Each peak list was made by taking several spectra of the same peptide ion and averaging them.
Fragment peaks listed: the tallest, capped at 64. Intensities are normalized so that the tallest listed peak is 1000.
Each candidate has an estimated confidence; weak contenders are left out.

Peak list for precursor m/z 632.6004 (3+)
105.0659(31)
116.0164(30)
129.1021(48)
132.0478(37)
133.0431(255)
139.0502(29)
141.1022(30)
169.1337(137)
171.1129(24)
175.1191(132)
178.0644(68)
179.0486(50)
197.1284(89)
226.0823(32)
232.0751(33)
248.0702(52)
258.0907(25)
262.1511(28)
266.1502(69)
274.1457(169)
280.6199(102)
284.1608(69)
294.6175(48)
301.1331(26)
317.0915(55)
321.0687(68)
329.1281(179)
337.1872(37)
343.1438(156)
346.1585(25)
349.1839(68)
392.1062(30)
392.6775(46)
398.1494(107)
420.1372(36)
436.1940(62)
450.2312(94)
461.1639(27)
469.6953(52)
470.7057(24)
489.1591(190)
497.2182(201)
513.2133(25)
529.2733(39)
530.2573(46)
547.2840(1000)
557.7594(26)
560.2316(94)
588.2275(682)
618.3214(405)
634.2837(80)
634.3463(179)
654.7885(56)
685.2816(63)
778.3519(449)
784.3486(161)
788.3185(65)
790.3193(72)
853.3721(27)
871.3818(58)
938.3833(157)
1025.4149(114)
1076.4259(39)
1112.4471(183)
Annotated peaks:
133.0431 imm C(cam)
141.1022 a2
169.1337 internal VP-CO
175.1191 y1
197.1284 internal VP
232.0751 internal AC(cam)
248.0702 internal SC(cam)
262.1511 y2
266.1502 internal PVS-H2O
274.1457 y5^2
284.1608 internal PVS
301.1331 a3
321.0687 internal C(cam)C(cam)
329.1281 b3
349.1839 y3
392.1062 internal AC(cam)C(cam)
420.1372 internal C(cam)C(cam)V
450.2312 y4
461.1639 a4
469.6953 y8^2
489.1591 b4
513.2133 y9^2
529.2733 y5-H2O
530.2573 y5-NH3
547.2840 y5
560.2316 a5
588.2275 b5
618.3214 y6
654.7885 y12^2
685.2816 b6
778.3519 y7
784.3486 b7
853.3721 b8-H2O
871.3818 b8
938.3833 y8
1025.4149 y9
1112.4471 y10
Putative IDs:
1) PAC(cam)C(cam)VPVSSC(cam)C(cam)APTSSR: confident
Modifications: carbamidomethylation on C3, carbamidomethylation on C4, carbamidomethylation on C10 and carbamidomethylation on C11
Chemical formula: C73H122N24O27S4
Theoretical neutral mass: 1894.7794 Da
Cleavages seen: 14 of 16
From protein: Keratin-associated protein 10-9 (KRTAP10-9, P60411)
Protein positions: 241-257

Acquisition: The sample is from Homo sapiens. Fragmentation was done with HCD.